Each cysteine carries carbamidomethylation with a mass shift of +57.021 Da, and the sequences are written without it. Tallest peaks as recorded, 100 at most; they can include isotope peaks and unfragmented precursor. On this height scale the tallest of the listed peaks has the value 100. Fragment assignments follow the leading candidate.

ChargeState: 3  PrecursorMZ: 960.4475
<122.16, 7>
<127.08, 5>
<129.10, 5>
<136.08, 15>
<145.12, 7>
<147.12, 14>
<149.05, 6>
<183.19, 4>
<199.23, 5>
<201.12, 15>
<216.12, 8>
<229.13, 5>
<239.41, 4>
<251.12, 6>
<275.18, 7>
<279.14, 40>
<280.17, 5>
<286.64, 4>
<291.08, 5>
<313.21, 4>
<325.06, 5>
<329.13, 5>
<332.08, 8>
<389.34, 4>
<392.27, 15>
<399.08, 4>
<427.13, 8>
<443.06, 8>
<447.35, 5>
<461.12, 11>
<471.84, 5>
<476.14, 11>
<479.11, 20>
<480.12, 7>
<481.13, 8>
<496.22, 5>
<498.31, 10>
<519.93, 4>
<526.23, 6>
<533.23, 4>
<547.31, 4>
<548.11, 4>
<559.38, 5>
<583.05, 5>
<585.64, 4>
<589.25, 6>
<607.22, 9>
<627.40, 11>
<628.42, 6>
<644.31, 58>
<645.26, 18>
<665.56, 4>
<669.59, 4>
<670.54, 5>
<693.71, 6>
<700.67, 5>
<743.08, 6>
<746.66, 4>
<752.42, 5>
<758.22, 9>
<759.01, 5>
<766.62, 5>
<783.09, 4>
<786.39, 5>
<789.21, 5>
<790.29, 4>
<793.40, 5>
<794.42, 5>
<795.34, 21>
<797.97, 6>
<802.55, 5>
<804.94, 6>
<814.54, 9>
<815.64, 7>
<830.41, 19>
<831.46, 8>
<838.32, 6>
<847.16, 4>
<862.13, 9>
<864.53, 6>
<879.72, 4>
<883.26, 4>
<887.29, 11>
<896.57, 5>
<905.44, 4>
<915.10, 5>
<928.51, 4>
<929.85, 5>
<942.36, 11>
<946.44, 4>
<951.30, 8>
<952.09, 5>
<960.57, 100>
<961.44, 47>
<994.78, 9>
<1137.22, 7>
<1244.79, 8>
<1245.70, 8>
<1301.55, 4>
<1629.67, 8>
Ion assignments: 147.12 y1, 332.08 y3, 547.31 y5, 644.31 y6, 830.41 y8, 887.29 y16^2+, 994.78 y18^2+, 1137.22 y21^2+, 1244.79 y23^2+, 279.14 b2, 392.27 b3, 479.11 b4, 607.22 b5, 129.10 y1-18, 201.12 y2-17, 928.51 y9-17, 461.12 b4-18, 589.25 b5-18, 251.12 a2, 795.34 y22-18^3+ or y22-17^3+, 942.36 y17-17^2+ or y17-18^2+, 136.08 immonium Y, 480.12 b4 isotope, 645.26 y6 isotope, 831.46 y8 isotope
Suggested sequence: YDLSQPTSSQGEEERQVDSVPSQNAK
Match probability: 99%
Modified residues: none
Molecular formula: C118H187N35O49
Mass error: -0.4 ppm
Bond coverage: 11 of 25
Taxon: Mus musculus
Neutral mass: 2878.321 Da
Residues the ladder does not order: Y1-D2, P6-S8, S9-Q10, G11-D18, S19-V20, S22-Q23, N24-A25

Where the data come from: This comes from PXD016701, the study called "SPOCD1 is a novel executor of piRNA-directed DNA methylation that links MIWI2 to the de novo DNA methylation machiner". The specimen is from Mus musculus. The digesting enzyme was trypsin. Measured on Orbitrap Fusion Lumos (HCD). The fragment scans are low resolution (about ±0.5 m/z).